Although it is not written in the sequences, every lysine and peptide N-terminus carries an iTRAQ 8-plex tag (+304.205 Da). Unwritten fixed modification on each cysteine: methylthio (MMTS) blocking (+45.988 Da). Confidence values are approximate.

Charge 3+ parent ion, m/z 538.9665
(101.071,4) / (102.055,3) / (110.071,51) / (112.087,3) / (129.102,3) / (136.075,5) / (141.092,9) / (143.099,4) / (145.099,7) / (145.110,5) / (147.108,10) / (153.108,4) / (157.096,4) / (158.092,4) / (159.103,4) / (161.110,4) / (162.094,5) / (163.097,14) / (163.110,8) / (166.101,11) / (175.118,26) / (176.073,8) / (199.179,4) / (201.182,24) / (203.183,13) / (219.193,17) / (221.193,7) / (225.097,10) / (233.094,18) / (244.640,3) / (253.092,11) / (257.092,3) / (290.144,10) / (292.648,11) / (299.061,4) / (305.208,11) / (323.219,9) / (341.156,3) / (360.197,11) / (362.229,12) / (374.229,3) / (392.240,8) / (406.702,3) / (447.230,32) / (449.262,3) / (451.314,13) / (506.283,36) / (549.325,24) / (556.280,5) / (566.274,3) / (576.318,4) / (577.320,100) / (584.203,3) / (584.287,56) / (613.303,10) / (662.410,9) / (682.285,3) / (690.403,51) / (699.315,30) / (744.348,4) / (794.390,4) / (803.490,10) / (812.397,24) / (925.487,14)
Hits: {"GSGAILLDHSGQR": "99%"}
Theoretical neutral mass: 1613.8792 Da | Precursor error: -1.0 ppm | Intensity explained: 66% | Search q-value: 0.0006 | Residues whose order the peaks leave open: G11-Q12
Identified fragments:
b4	577.320
y5	584.287
imm. H	110.071
b5	690.403
b3	506.283
y4	447.230
y6	699.315
y1	175.118
a4	549.325
y7	812.397
y8	925.487
b1	362.229
y5^2	292.648
internal DH	253.092
y3	360.197
b6	803.490
internal HS	225.097
a5	662.410
y1-NH3	158.092
imm. Q	101.071
y7-H2O	794.390
y6-NH3	682.285
b2	449.262
y6-H2O^2	341.156
y7^2	406.702
imm. R-NH3	112.087
y5-H2O	566.274

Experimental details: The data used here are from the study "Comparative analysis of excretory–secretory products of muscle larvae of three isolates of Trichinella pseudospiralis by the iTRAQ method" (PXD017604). The sample material stems from Trichinella pseudospiralis. Recorded for this sample: material: excretory-secretory products of muscle larvae; time: muscle larva stage; isolates mixed: USA, Australia, Russia (2 channels each). Digested with trypsin. What were the spectra measured on? Q Exactive.